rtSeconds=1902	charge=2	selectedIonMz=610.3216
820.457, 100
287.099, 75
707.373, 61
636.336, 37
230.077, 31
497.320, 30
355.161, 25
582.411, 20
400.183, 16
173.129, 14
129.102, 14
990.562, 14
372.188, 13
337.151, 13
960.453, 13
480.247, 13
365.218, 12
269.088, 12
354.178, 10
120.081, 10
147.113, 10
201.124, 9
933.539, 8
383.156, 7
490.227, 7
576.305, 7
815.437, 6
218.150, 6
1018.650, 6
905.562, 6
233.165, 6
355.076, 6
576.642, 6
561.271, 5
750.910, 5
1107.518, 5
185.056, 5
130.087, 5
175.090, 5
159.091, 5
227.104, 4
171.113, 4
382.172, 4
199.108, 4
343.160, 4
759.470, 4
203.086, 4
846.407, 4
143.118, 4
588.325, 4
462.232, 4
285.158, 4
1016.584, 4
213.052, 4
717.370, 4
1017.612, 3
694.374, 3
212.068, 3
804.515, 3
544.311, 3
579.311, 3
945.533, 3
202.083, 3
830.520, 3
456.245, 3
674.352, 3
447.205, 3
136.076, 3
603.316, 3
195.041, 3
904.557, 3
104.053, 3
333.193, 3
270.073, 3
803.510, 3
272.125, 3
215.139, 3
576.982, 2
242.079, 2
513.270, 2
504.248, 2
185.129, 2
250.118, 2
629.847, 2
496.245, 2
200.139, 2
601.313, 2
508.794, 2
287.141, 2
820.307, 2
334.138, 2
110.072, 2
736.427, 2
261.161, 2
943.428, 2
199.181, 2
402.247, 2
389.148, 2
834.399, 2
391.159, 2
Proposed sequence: DNGIIAGVDFAK (almost certain)
Intensity explained: 61%; Backbone bonds with an ion: 10 of 11; Observed mass: 1218.629 Da
What each peak is:
mz,ion
120.081,imm. F
129.102,y1-18
130.087,y1-17
143.118,int. GI-28
147.113,y1
171.113,int. GI
185.129,int. IA
200.139,y2-18
201.124,y2-17
202.083,a2
212.068,b2-18
213.052,b2-17
218.150,y2
230.077,b2
269.088,b3-18
270.073,b3-17
272.125,int. GVD
285.158,int. NGI
287.099,b3
334.138,int. DFA
343.160,int. AGVD
365.218,y3
372.188,a4
382.172,b4-18
383.156,b4-17
400.183,b4
462.232,y4-18
480.247,y4
496.245,b5-17
513.270,b5
579.311,y5
601.313,precursor-18^2
636.336,y6
707.373,y7
820.457,y8
933.539,y9
990.562,y10

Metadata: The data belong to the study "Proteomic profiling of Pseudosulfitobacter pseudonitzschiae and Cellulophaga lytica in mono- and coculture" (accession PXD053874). Species listed for the study: Cellulophaga lytica and Pseudosulfitobacter pseudonitzschiae. Sample details: material: cells from agar colonies; medium: RMAR agar (1.2% agar). Protein digestion was performed with trypsin. Mass spectrometer: Orbitrap Exploris 480. Fragmentation method: HCD.